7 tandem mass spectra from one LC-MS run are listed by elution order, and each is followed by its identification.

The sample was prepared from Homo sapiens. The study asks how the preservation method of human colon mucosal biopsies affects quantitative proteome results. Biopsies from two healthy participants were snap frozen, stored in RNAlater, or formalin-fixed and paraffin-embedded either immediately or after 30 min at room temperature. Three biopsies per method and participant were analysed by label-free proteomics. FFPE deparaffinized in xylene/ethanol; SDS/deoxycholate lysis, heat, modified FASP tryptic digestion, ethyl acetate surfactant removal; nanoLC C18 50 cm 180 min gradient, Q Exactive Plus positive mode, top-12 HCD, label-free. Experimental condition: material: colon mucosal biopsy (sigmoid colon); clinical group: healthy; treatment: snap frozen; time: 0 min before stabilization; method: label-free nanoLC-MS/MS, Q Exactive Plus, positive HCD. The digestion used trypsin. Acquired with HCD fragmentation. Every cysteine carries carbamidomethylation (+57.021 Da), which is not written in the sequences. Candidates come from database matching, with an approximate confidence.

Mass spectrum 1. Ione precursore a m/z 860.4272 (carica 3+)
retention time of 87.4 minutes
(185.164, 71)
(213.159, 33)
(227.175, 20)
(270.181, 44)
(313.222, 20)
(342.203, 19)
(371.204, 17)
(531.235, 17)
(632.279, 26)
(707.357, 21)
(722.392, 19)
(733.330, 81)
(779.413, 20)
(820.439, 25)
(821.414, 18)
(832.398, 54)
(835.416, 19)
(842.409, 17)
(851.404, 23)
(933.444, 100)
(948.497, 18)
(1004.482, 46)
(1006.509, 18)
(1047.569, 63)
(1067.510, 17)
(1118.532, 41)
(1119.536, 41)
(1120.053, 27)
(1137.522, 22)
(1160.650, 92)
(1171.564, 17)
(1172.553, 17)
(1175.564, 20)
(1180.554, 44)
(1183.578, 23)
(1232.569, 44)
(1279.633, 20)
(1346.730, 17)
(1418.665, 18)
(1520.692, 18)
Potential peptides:
1. IVGAPMHDLLLWNNATVTTCHSK isolated at M+1, high, 90%
Protein match: C-1-tetrahydrofolate synthase, cytoplasmic (MTHFD1, P11586)
Ions assigned:
* 933.444 = y8
* 1160.650 = b11
* 733.330 = y6
* 185.164 = a2
* 1047.569 = b10
* 832.398 = y7
* 1004.482 = y9
* 270.181 = b3
* 1232.569 = y11
* 1119.536 = y19++
* 1118.532 = y10
* 213.159 = b2
* 632.279 = y5
* 1183.578 = y21++
* 707.357 = internal PMHDLL
* 227.175 = internal LL
* 342.203 = internal DLL
* 1346.730 = b12
* 371.204 = y3
* 531.235 = y4

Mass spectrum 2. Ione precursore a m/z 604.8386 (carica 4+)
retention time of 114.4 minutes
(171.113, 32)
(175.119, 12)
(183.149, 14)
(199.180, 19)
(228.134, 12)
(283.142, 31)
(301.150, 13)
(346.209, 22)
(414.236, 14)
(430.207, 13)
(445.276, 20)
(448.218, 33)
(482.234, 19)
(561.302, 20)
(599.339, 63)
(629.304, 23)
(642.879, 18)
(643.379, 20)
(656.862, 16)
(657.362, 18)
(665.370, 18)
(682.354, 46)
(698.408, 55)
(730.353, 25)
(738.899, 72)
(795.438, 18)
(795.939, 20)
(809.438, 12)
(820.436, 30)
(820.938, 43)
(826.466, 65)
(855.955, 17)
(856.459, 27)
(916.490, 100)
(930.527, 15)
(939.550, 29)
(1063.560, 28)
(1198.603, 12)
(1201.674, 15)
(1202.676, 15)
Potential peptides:
1. KLEEVVQILGDKFPCTLVAQK isolated at M+1, high, 90%
Protein match: Inosine triphosphate pyrophosphatase (ITPA, Q9BY32)
Ions assigned:
* 916.490 = y8
* 738.899 = y13++
* 826.466 = b7
* 599.339 = b5
* 698.408 = b6
* 682.354 = y12++
* 448.218 = internal GDKF
* 171.113 = internal LG
* 939.550 = b8
* 1063.560 = y9
* 346.209 = y3
* 795.939 = y14++ M+1
* 445.276 = y4
* 795.438 = y14++
* 414.236 = internal LGDK
* 301.150 = internal GDK
* 809.438 = b7-NH3
* 228.134 = internal VQ

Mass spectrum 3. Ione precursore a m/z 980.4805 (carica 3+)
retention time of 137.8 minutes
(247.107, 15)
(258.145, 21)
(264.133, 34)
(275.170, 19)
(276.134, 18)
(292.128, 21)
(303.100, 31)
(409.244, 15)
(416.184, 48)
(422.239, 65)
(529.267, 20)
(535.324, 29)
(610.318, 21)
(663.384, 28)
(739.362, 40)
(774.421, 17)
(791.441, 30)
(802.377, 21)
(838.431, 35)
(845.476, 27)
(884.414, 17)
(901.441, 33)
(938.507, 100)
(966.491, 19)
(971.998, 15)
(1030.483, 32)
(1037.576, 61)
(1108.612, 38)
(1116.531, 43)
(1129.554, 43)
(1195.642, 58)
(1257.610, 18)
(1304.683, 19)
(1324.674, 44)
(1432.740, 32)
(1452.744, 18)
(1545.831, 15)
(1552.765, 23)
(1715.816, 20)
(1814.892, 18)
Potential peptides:
1. QYPPSTQVEVQNDGAESAVFQQLFQK isolated at M+1, high, 90%
Protein match: Villin-1 (VIL1, P09327)
Ions assigned:
* 938.507 = y7
* 422.239 = y3
* 1037.576 = y8
* 1195.642 = y10
* 1129.554 = b10
* 1108.612 = y9
* 264.133 = a2
* 901.441 = b8
* 1030.483 = b9
* 791.441 = y6
* 535.324 = y4
* 663.384 = y5
* 610.318 = internal PPSTQV
* 802.377 = b7
* 258.145 = y2-NH3
* 292.128 = b2
* 275.170 = y2
* 1452.744 = y13
* 1257.610 = b11
* 276.134 = internal FQ
* 774.421 = y6-NH3
* 884.414 = b8-NH3

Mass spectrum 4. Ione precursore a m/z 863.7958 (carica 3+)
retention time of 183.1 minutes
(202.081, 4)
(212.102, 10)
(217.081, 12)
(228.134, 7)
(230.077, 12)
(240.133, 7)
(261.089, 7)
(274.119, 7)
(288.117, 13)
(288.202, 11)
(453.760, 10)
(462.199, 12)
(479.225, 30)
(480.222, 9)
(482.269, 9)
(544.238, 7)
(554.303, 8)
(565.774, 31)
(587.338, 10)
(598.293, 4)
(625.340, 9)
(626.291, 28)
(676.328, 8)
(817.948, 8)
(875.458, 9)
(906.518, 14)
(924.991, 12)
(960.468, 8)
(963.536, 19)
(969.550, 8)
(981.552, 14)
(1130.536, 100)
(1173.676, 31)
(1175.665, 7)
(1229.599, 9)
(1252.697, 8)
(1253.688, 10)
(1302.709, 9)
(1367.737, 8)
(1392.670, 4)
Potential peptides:
1. [Acetyl]-LNPNFLVDFGKEPLGPALAHELR, very high, 99%
Mass error: -3.7 ppm | Protein match: Methanethiol oxidase (SELENBP1, Q13228)
Ions assigned:
* 1173.676 = y11
* 963.536 = y9
* 906.518 = y8
* 981.552 = y18++
* 924.991 = y17++
* 288.202 = y2
* 453.760 = y8++
* 587.338 = y11++
* 482.269 = y9++
* 625.340 = y5
* 875.458 = y16++
* 1302.709 = y12
* 554.303 = y4
* 817.948 = y15++

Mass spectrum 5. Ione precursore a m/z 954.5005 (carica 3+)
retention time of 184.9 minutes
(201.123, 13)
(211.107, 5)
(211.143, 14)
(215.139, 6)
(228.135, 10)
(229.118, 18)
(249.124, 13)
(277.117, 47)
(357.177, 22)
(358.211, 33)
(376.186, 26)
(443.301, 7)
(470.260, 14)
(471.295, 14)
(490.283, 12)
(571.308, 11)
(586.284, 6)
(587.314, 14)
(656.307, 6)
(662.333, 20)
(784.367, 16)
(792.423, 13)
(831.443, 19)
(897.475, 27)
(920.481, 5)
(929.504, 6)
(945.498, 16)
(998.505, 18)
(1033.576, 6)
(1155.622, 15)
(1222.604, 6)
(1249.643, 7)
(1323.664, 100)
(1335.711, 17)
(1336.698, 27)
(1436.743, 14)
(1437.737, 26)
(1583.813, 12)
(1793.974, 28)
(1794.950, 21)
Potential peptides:
1. FEVLNYTSIPIFLPEVTIGAHQTDR isolated at M+1, high, 85%
2. none of these, very low, 15%
Protein match: NADH dehydrogenase [ubiquinone] 1 alpha subcomplex subunit 10, mitochondrial (NDUFA10, O95299)
Ions assigned:
* 1323.664 = y12
* 277.117 = b2
* 358.211 = internal PIF
* 1793.974 = y16
* 897.475 = y16++
* 1437.737 = y13 M+1
* 376.186 = b3
* 662.333 = y12++
* 229.118 = internal EV
* 998.505 = y9
* 784.367 = y7
* 945.498 = y17-NH3++
* 1436.743 = y13
* 471.295 = internal IPIF
* 211.143 = internal IP
* 201.123 = internal SI
* 249.124 = a2
* 1583.813 = y14
* 228.135 = internal LN
* 656.307 = y5
* 586.284 = b5-NH3
* 215.139 = internal TI
* 211.107 = internal EV-H2O

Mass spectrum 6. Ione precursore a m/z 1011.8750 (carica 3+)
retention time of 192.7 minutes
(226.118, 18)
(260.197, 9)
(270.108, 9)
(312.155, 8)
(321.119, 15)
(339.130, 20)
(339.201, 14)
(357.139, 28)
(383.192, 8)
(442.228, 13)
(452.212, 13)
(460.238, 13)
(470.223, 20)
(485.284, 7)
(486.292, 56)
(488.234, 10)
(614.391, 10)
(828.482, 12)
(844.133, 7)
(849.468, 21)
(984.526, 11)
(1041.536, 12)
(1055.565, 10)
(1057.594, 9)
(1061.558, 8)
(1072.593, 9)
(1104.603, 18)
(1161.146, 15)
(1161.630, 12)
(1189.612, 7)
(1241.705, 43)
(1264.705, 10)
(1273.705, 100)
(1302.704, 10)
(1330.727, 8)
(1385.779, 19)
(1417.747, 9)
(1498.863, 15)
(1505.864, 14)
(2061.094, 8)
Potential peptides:
1. EASSLPQLVEM[Oxidation]IVDHQIETGLLKPELK, high, 90%
Mass error: -2.4 ppm | Protein match: Electrogenic sodium bicarbonate cotransporter 1 (SLC4A4, Q9Y6R1)
Ions assigned:
* 1273.705 = y22++
* 486.292 = y4
* 1241.705 = y22-CH4SO++
* 357.139 = b4-H2O
* 470.223 = b5-H2O
* 226.118 = internal PQ
* 1104.603 = y19++
* 1161.146 = y20++
* 339.201 = internal LPQ
* 1505.864 = y13
* 460.238 = a5
* 614.391 = y5
* 1264.705 = y22-H2O++
* 488.234 = b5
* 260.197 = y2
* 270.108 = b3-H2O

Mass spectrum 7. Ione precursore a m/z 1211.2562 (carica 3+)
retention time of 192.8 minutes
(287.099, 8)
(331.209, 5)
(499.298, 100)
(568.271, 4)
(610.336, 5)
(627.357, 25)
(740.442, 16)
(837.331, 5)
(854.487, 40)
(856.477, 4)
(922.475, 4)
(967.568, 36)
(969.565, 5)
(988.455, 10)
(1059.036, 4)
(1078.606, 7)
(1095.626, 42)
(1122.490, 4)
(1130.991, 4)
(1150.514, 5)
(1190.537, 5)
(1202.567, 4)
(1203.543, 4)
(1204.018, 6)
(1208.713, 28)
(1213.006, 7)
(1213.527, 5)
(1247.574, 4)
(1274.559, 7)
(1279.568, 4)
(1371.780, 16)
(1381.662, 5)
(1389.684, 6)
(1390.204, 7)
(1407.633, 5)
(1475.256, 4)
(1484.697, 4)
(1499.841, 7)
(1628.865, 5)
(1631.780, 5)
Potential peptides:
1. N[Deamidated]GNPNGEGLPHWPLFDQEEQYLQLNLQPAVGR, high, 85%
2. NGN[Deamidated]PNGEGLPHWPLFDQEEQYLQLNLQPAVGR, very low, 10%
Localization is not certain.
Mass error: -0.7 ppm | Protein match: Cocaine esterase (CES2, O00748)
Ions assigned for the leading candidate:
* 499.298 = y5
* 1095.626 = y10
* 854.487 = y8
* 967.568 = y9
* 1208.713 = y11
* 627.357 = y6
* 740.442 = y7
* 1371.780 = y12
* 287.099 = b3
* 1078.606 = y10-NH3
* 1274.559 = b12
* 1499.841 = y13
* 1389.684 = y23++
* 1204.018 = b21-NH3++
* 1628.865 = y14
* 610.336 = y6-NH3
* 837.331 = b9-NH3
* 1631.780 = b15
* 331.209 = y3
* 1122.490 = b20-NH3++
* 568.271 = internal PNGEGL
* 1203.543 = b21-H2O++
* 1484.697 = b14
* 1130.991 = b20++